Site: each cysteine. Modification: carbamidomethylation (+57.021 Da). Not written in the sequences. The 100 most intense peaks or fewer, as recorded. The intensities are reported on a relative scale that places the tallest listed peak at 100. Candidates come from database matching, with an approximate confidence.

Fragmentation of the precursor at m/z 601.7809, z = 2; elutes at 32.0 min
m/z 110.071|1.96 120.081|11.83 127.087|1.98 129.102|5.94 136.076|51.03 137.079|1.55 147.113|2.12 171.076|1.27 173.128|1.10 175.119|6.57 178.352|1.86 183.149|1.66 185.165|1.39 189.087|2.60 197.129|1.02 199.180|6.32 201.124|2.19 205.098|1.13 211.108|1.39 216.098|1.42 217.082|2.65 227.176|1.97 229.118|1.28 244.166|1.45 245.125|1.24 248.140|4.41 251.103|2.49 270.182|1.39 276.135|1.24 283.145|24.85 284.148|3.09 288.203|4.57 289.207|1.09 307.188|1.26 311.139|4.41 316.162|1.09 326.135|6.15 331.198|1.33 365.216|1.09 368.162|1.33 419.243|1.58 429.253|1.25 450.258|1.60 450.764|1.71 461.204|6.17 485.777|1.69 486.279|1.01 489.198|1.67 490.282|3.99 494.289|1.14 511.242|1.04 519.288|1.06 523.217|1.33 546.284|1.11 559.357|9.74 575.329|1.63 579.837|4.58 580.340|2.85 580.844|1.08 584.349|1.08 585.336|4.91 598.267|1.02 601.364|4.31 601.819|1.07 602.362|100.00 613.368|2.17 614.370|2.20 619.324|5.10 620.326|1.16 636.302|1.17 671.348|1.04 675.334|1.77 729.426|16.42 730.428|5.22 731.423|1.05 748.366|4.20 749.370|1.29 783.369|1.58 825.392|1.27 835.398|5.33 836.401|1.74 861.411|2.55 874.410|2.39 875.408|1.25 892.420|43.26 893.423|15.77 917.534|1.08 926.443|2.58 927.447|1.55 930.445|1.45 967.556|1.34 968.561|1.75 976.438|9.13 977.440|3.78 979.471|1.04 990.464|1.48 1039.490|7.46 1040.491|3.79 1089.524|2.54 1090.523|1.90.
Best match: YFGSEEAMIR, probability 99%
Modifications: none
Elemental formula: C53H79N13O17S
Theoretical neutral mass: 1201.5438 Da
Share of listed intensity explained: 44%
Backbone bonds with an ion: 9 of 9
Residues whose order the peaks leave open: none
Ions assigned: 175.119 [y1]; 288.203 [y2]; 419.243 [y3]; 490.282 [y4]; 619.324 [y5]; 748.366 [y6]; 835.398 [y7]; 892.420 [y8]; 1039.490 [y9]; 311.139 [b2]; 368.162 [b3]; 874.410 [y8-H2O]; 511.242 [y9-H2O(2+)]; 283.145 [a2]; 189.087 [internal-SE-CO]; 205.098 [internal-FG]; 217.082 [internal-SE]; 120.081 [imm(F)]; 136.076 [imm(Y)]; 137.079 [imm(Y)+i]; 284.148 [a2+i]; 289.207 [y2+i]; 620.326 [y5+i]; 749.370 [y6+i]; 836.401 [y7+i]; 875.408 [y8-H2O+i]; 893.423 [y8+i]; 1040.491 [y9+i]

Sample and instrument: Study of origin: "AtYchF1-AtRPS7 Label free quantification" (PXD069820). Species sampled: Arabidopsis thaliana. The peptides come from proteins digested with trypsin. Acquired on Orbitrap Fusion Lumos with HCD.